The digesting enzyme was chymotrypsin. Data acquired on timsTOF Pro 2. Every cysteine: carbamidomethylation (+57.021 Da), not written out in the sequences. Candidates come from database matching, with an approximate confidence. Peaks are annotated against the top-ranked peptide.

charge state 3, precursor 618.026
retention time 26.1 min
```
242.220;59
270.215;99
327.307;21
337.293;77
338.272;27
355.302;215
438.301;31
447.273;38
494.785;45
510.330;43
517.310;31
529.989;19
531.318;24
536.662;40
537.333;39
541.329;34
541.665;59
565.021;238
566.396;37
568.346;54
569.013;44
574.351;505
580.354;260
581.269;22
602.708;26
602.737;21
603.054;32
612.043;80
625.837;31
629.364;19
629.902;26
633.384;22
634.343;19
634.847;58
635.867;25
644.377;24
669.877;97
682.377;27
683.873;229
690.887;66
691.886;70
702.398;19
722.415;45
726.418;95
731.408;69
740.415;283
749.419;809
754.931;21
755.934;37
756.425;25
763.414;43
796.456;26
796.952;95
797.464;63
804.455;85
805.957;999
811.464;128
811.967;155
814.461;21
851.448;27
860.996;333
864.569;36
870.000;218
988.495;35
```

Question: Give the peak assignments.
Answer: 722.415: y6; 851.448: y7; 988.495: y8; 749.419: y13^2; 805.957: y14^2; 870.000: y15^2; 864.569: b8; 629.902: b11^2; 811.464: b14^2; 860.996: b15^2; 634.847: y11-18^2; 691.886: y12-18^2; 740.415: y13-18^2; 796.952: y14-18^2; 612.043: prec-18^3; 797.464: y14-18^2 isotope; 811.967: b14^2 isotope

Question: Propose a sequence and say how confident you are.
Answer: IKLPNLGKHEKFSEVL
Estimated confidence: 99%

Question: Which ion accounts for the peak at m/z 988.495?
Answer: The peak at m/z 988.495 is the ion y8, which here means the last 8 residues (HEKFSEVL), charge 1+.

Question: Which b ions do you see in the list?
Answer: b8, b11, b14 and b15.

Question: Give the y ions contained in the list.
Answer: y6, y7, y8, y13, y14 and y15.

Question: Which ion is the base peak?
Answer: What appears at m/z 805.957 is y14^2, namely the last 14 residues (LPNLGKHEKFSEVL), charge 2+.